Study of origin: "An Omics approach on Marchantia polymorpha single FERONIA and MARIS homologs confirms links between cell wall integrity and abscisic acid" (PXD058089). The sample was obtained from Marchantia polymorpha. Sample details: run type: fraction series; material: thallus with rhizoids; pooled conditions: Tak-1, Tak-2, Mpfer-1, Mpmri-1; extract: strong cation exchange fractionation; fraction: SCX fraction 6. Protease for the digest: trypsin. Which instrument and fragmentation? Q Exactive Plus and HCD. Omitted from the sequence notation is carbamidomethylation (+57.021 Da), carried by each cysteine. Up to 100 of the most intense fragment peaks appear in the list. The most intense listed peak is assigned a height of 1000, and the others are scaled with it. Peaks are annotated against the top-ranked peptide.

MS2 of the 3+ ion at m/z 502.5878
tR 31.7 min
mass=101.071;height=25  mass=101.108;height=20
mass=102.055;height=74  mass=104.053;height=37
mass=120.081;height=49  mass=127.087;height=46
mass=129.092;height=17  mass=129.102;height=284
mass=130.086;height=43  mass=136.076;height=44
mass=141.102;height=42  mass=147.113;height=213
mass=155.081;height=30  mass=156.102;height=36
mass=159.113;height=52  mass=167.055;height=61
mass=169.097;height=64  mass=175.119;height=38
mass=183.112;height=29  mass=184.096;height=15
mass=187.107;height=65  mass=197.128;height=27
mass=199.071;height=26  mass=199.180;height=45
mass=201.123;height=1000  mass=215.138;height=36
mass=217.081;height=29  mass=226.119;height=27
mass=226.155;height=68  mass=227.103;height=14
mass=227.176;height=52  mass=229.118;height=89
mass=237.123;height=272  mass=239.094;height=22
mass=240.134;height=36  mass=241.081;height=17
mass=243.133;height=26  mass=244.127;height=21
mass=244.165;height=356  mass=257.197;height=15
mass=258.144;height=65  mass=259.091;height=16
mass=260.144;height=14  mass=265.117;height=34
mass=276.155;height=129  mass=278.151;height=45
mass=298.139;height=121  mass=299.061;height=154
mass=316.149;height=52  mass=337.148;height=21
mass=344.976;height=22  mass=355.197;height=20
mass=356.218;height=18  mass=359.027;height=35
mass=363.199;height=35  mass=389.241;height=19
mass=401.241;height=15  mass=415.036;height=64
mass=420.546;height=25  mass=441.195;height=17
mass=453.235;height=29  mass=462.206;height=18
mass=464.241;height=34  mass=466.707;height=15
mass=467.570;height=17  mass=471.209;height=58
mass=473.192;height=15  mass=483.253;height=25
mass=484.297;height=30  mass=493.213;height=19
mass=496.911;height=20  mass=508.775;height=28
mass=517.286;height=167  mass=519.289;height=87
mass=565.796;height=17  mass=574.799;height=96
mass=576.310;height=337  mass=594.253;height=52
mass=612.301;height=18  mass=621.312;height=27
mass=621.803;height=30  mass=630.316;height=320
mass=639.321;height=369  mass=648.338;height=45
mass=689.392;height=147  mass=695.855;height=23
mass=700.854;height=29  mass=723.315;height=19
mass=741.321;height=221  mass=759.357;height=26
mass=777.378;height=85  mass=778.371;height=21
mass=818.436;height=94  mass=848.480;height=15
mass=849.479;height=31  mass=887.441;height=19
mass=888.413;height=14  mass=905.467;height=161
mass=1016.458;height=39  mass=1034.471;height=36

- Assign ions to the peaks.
  y(1) +K at 147.11; y(2) +P at 244.17; y(4) +FQ at 519.29; y(5) +E at 648.34; y(6) +E at 777.38; y(7) +K at 905.47; y(7)^2 at 453.24; y(8)^2 +K at 517.29; y(9)^2 +D at 574.80; y(10)^2 +E at 639.32; y(11)^2 +I at 695.86; y(11)^3 at 464.24; b(2) +DI at 229.12; b(4) +ED at 473.19; y(1)-H2O at 129.10; y(1)-NH3 at 130.09; y(2)-H2O at 226.16; y(3)-NH3 at 355.20; y(5)-H2O at 630.32; y(6)-H2O at 759.36; y(8)-NH3^2 at 508.78; y(9)-H2O^2 at 565.80; a(2) at 201.12; precursor-NH3^3 at 496.91; internal IE-CO at 215.14; internal QP at 226.12; internal KE-H2O at 240.13; internal EE-H2O at 241.08; internal IE at 243.13; internal DK at 244.13; internal KK at 257.20; internal KE at 258.14; internal EE at 259.09; imm(Q) at 101.07; imm(K) at 101.11; imm(E) at 102.06; imm(F) at 120.08

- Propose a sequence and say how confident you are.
  DIEDKKEEFQPK
Confidence: confident
Runners-up: none